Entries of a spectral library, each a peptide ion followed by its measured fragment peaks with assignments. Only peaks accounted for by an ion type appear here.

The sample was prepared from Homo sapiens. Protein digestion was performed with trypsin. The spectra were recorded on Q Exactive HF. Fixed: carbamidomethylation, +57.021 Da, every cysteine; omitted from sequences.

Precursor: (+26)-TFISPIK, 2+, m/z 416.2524
(704.43 1408) [y6]
(557.36 4511) [y5]
(539.35 578) [y5-H2O]
(475.25 646) [b4]
(457.24 1020) [b4-H2O]
(444.28 6605) [y4]
(426.27 565) [y4-H2O]
(388.22 658) [b3]
(357.25 5160) [y3]
(352.72 533) [y6²⁺]
(298.18 961) [internal ISP]
(280.16 892) [internal ISP-H2O]
(275.14 4172) [b2]
(261.16 845) [internal FI]
(260.19 544) [y2]
(247.14 10000) [a2]
(233.16 2972) [internal FI-CO]
(211.14 995) [internal PI]
(201.12 1250) [internal IS]
(185.09 635) [internal SP]
(183.15 1513) [internal PI-CO]
(147.11 5770) [y1]
(130.09 3735) [y1-NH3]
(129.10 3848) [y1-H2O]
(120.08 4212) [immonium F]
(100.08 796) [a1]
(86.10 9446) [immonium L/I]
(84.08 3570) [immonium K-NH3]
(74.06 687) [immonium T]
(70.07 2712) [immonium P]
Est. probability: 0.85